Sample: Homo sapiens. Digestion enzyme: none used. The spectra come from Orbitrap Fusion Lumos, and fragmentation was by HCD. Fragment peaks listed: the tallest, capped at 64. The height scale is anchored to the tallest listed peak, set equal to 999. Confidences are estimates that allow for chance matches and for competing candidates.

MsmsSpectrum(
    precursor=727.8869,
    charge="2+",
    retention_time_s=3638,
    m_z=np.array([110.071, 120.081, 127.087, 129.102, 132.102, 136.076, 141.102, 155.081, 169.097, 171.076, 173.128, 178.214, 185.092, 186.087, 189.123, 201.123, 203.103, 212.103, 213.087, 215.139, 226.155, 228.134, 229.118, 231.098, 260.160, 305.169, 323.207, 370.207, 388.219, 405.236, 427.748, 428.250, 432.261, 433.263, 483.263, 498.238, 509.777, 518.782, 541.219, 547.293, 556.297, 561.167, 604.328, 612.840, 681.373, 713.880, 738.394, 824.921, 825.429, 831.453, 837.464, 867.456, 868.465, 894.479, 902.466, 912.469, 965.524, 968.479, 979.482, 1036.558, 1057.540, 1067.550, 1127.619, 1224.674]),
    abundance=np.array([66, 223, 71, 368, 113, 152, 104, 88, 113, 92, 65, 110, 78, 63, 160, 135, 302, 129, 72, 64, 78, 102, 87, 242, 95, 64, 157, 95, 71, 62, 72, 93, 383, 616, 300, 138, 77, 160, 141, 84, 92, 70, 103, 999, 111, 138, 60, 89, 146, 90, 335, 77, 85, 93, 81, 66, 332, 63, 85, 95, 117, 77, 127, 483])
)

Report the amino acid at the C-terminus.
Leucine or isoleucine (L/I).

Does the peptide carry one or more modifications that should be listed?
None.

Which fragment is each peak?
132.102 y1
189.123 y2
260.160 y3
388.219 y4
902.466 y10
1127.619 y12
1224.674 y13
612.840 y13++
231.098 b2
968.479 b10
1067.550 b11
370.207 y4-H2O
604.328 y13-NH3++
213.087 b2-H2O
203.103 a2
212.103 internal GPG
323.207 internal PPK
120.081 immonium F

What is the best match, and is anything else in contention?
{"TEPPKGPGFGVQAGL": "99%"}